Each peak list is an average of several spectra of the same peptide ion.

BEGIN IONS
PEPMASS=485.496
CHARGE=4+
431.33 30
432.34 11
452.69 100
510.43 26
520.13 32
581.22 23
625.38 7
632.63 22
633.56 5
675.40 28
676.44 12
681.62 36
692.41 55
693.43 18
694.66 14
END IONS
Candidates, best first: {"KKKSS[Phospho]NFAYLNFFHK": "low, 45%", "KKKS[Phospho]SNFAYLNFFHK": "low, 40%", "another sequence or form": "very low, 15%"}
Peak identities (first sequence): 431.33 (y3), 692.41 (y5), 681.62 (b11²⁺), 675.40 (y5-NH3), 632.63 (b11-H3PO4²⁺), 520.13 (y8²⁺ or b13-H3PO4³⁺), 432.34 (y3 M+1), 676.44 (y5-NH3 M+1), 693.43 (y5 M+1)

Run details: The sample is from Plasmodium falciparum. Fragmentation technique: CID. Expect fragment mass errors of up to 0.5 m/z.